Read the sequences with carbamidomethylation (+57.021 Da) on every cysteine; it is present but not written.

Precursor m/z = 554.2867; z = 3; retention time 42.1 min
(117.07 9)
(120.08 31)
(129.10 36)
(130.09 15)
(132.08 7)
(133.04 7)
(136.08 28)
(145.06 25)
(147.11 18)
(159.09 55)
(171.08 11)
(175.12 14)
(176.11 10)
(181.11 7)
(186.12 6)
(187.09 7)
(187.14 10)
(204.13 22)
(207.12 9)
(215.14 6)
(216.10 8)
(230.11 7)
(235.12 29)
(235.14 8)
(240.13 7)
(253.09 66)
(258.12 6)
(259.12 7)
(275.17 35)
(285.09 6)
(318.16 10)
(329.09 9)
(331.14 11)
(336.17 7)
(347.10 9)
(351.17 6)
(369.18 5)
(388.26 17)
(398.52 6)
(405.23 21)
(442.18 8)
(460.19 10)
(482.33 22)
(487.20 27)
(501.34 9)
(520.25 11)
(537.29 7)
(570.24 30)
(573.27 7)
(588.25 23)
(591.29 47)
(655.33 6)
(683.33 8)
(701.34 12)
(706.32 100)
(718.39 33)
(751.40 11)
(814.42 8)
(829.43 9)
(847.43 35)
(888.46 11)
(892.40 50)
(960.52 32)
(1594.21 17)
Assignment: HDPHTLIEGCLIAGK
ID confidence: firm
PTMs: only the fixed ones | Calculated mass: 1659.8403 Da | Mass error: -1.2 ppm | Intensity explained: 45% | Bonds covered: 11 of 14 | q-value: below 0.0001 | Protein: NADH dehydrogenase [ubiquinone] flavoprotein 1, mitochondrial (A0A3Q0KC95) | Location: 139-153
Peak annotations: y1 +K at 147.11; y2 +G at 204.13; y3 +A at 275.17; y4 +I at 388.26; y5 +L at 501.34; y7 +GC at 718.39; y8 +E at 847.43; y9 +I at 960.52; b2 +HD at 253.09; b4 +PH at 487.20; b5 +T at 588.25; b6 +L at 701.34; b6(2+) at 351.17; b7 +I at 814.42; y1-H2O at 129.10; y1-NH3 at 130.09; y2-H2O at 186.12; y8-H2O at 829.43; b5-H2O at 570.24; b6-H2O at 683.33; int(PHT-H2O) at 318.16; int(EGC-H2O) at 329.09; int(GCL) at 331.14; int(PHT) at 336.17; int(EGC) at 347.10; int(IEGC) at 460.19; imm(C(cam)) at 133.04
Likely interfering peptide: SGAWDADMVR, charge 2, m/z 554.25; its peaks: b2 at 145.06; y1 at 175.12; b3 at 216.10; y3 at 405.23; y4 at 520.25; y5 at 591.29; y6 at 706.32; y7 at 892.40

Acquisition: Sample from Schistosoma mansoni. Recorded for this sample: material: esophageal fragment; time: adult, 45 days after mouse infection. Protein cleavage by trypsin.